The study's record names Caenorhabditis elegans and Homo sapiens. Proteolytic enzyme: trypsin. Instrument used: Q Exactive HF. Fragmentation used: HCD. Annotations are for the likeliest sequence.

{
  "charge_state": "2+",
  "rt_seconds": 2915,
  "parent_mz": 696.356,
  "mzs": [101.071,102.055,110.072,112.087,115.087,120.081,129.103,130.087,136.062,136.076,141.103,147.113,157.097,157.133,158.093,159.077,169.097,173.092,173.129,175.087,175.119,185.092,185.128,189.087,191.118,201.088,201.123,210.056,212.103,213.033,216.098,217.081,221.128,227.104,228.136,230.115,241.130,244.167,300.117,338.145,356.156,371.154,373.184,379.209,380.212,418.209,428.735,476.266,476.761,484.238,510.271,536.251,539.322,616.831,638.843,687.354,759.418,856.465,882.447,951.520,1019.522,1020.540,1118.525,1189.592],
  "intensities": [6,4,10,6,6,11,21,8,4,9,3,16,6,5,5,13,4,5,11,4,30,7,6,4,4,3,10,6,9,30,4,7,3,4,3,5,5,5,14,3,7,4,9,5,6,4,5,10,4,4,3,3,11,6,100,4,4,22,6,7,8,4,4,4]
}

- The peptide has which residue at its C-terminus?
  Arginine [R].

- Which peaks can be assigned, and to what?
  {"112.087": "imm(R-NH3)", "129.103": "internal GV-CO", "136.076": "imm(Y)", "157.097": "internal GV", "158.093": "y1-NH3", "159.077": "internal AS", "175.119": "y1", "189.087": "a2", "216.098": "internal GAS", "217.081": "b2", "356.156": "b3-NH3", "373.184": "b3", "380.212": "y8++", "428.735": "y9++", "510.271": "y10++", "536.251": "b4", "638.843": "y12++", "687.354": "parent-H2O++", "759.418": "y8", "856.465": "y9", "1019.522": "y10", "1118.525": "b11"}

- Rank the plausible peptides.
  DTRYPGASGVNVR
ID confidence: 0.99

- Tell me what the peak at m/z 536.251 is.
  The ion at m/z 536.251 is b4, corresponding to the first 4 residues (DTRY), charge 1+.

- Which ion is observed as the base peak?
  mz=638.843; ion=y12++; description=the last 12 residues (TRYPGASGVNVR), charge 2+